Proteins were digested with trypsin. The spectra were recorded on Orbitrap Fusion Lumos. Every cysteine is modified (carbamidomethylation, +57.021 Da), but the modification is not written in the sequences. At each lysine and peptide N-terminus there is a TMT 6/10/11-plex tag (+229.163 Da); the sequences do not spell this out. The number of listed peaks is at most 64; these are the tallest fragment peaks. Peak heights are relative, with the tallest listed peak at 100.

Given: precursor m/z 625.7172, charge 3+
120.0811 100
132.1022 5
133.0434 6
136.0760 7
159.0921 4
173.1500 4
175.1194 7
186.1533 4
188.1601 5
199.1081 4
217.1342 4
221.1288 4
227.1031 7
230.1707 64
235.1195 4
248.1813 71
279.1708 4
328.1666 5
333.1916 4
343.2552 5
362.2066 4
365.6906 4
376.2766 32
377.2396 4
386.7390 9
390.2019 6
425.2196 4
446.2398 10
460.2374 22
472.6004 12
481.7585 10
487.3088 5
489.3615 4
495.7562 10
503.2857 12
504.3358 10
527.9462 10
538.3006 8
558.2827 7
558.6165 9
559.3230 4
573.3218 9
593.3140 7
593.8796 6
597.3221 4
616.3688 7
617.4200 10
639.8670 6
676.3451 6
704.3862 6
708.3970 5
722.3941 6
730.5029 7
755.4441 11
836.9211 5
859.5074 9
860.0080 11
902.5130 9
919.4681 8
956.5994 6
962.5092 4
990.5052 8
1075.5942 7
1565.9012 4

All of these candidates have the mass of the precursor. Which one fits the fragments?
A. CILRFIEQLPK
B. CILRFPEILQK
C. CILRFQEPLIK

B, CILRFPEILQK.

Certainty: 99%
Explained peaks: 120.0811 [F immonium] | 230.1707 [whole tag] | 376.2766 [y1] | 503.2857 [b2] | 755.4441 [b4-NH3] | 617.4200 [y3] | 504.3358 [y2] | 902.5130 [b5-NH3] | 386.7390 [b4++] | 573.3218 [b7++] | 730.5029 [y4] | 616.3688 [b3] | 390.2019 [b1] | 956.5994 [y6] | 133.0434 [C(cam) immonium] | 487.3088 [y2-NH3] | 362.2066 [a1]